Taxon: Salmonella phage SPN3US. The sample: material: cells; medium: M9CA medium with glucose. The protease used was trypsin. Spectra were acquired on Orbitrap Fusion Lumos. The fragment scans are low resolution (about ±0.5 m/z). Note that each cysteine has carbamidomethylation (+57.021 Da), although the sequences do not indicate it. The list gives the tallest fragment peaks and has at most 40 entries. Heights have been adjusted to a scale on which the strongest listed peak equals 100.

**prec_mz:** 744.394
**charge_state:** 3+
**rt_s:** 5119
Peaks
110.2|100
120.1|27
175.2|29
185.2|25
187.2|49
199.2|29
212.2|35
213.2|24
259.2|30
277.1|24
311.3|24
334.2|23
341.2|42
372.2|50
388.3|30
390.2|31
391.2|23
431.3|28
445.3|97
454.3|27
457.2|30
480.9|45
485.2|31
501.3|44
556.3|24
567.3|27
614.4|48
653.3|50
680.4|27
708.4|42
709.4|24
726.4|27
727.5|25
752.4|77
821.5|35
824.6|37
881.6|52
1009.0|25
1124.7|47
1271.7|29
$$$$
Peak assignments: y1 +R = 175.2; y4 +GGV = 388.3; y5 +I = 501.3; y6 +I = 614.4; y8 +PI = 824.6; y9 +G = 881.6; y12 +GGE = 1124.7; y13 +F = 1271.7; b3 +(+26)-IGH = 334.2; b6 +GFD = 653.3; b7 +V = 752.4; b8++ +H = 445.3; b9++ +A = 480.9; y20-H2O++ = 1009.0; immonium H = 110.2; immonium F = 120.1
Leading candidate: (+26)-IGHGFDVHAFGGEGPIIIGGVR
Assignment confidence: high, 85%
Lower-ranked matches: another sequence or form, very low, 15%
PTMs: an acetaldehyde adduct on the N-terminus | Calculated mass: 2230.1647 Da | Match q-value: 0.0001 | Residues the ladder does not order: I1-H3, G4-D6, G11-E13, P15-I16, G19-V21